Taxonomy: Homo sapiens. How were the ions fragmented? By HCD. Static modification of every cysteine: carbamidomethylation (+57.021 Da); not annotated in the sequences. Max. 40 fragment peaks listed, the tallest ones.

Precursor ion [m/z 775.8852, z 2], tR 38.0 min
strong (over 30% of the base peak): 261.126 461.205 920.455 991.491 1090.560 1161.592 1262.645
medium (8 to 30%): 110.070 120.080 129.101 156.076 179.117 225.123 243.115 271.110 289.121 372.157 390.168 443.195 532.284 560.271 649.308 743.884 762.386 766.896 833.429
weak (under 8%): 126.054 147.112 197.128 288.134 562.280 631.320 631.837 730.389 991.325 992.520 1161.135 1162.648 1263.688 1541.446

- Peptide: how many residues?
  14 residues long.

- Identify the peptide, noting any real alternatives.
  - (ac)-M(ox)VTAVASALSSRYH, high, 99%

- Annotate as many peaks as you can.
  110.07	immonium H
156.08	y1
225.12	b2-CH4SO
261.13	a2
271.11	b2-H2O
289.12	b2
372.16	b3-H2O
390.17	b3
443.20	b4-H2O
461.21	b4
560.27	b5
649.31	y5
743.88	precursor-CH4SO++
762.39	y6
833.43	y7
920.46	y8
991.49	y9
1090.56	y10
1161.59	y11
1262.65	y12

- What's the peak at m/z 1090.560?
  m/z 1090.560 is assigned as y10, that is, the last 10 residues (VASALSSRYH), charge 1+.